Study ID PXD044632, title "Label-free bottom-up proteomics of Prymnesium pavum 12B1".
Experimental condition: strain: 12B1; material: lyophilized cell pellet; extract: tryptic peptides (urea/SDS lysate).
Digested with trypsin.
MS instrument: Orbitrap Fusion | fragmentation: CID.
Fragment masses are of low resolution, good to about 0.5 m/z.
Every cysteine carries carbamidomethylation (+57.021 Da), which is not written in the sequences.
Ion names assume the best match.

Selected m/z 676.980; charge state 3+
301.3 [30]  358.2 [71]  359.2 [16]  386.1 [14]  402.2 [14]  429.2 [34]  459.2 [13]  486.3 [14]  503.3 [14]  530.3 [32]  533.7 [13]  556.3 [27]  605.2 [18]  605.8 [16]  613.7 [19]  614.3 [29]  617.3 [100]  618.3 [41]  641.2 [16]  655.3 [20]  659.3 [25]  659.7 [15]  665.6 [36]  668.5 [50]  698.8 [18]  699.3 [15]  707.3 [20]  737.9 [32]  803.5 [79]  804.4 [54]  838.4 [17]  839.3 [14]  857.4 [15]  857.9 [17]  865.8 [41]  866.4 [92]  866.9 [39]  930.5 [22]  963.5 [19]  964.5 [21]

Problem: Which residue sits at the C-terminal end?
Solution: Lysine (K).

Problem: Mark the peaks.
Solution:
301.3	y(3)
358.2	y(4)
359.2	y(4) isotope
402.2	y(8)++
429.2	y(5)
530.3	y(6)
533.7	b(11)++
556.3	b(5)
605.2	b(12)-NH3++ or b(12)-H2O++
613.7	b(12)++
617.3	y(7)
618.3	y(7) isotope
803.5	y(8)
838.4	b(9)
865.8	y(17)++
963.5	y(9)

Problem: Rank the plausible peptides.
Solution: GLKPCPGGANNCWSTAGPGK [high, 99%]

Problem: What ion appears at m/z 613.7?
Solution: Peak at m/z 613.7, assigned b(12)++: the first 12 residues (GLKPCPGGANNC), charge 2+.

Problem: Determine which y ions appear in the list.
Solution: y3, y4, y5, y6, y7, y8, y9 and y17.

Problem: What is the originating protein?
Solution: 4a-hydroxytetrahydrobiopterin dehydratase (AB1Y20_013313, A0AB34INY4), residues 47 to 66.

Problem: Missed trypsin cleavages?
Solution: Missed cleavages: none.